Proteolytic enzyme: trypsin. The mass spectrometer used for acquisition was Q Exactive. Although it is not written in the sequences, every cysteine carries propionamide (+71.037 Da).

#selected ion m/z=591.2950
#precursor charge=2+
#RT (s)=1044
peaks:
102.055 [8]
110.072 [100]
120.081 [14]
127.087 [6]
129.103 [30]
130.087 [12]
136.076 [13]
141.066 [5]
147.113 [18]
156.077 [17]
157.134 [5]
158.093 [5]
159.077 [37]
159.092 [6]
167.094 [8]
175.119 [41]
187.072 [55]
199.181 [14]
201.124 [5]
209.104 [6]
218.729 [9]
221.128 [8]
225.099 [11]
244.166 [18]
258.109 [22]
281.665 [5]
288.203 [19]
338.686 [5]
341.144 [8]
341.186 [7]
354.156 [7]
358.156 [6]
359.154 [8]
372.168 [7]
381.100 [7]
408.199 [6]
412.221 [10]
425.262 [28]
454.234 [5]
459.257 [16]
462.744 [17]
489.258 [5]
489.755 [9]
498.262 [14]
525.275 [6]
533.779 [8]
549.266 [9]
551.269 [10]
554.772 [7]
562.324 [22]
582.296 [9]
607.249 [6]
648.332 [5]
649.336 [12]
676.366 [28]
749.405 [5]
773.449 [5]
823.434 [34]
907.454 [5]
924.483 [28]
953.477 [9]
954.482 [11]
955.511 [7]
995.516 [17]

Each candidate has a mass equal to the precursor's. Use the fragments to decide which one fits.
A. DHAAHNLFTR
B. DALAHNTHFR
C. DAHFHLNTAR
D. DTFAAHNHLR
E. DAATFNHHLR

Option: E; peptide: DAATFNHHLR.

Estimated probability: 0.99
Ion assignments:
110.072	imm H
187.072	b2
175.119	y1
159.077	a2
823.434	y6
425.262	y3
924.483	y7
676.366	y5
258.109	b3
562.324	y4
288.203	y2
995.516	y8
462.744	y7^2
498.262	y8^2
120.081	imm F
412.221	y6^2
341.144	b4-H2O
359.154	b4
533.779	y9^2
454.234	y7-NH3^2
907.454	y7-NH3
489.258	y8-H2O^2
338.686	y5^2
158.093	y1-NH3